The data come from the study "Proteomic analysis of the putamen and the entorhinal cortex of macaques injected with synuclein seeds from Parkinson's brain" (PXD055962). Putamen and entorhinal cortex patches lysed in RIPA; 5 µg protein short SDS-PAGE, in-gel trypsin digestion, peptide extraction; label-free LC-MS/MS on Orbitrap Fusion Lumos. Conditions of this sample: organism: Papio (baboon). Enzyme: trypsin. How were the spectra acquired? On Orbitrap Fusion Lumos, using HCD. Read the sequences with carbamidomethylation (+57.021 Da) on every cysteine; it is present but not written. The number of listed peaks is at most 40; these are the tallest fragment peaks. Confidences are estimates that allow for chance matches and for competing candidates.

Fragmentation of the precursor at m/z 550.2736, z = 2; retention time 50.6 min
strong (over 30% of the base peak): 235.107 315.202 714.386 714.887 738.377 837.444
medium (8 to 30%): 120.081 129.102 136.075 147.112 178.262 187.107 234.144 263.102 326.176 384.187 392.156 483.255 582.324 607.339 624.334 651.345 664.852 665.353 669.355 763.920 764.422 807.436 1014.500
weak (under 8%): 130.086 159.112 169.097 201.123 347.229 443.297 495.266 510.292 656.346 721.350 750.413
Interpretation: DFVNNYLSK
Certainty: almost certain, 99%
Modifications: none
Formula: C50H74N12O16
Precursor error: -1.8 ppm
Matched intensity: 49%
Bond coverage: 7 of 8
Observed mass: 1098.533 Da
Residues whose order the peaks leave open: D1-F2
Identified fragments:
120.081	immonium F
129.102	y1-H2O
130.086	y1-NH3
136.075	immonium Y
147.112	y1
201.123	int. LS
234.144	y2
235.107	a2
263.102	b2
347.229	y3
392.156	int. NNY
510.292	y4
624.334	y5
721.350	y6-NH3
738.377	y6
837.444	y7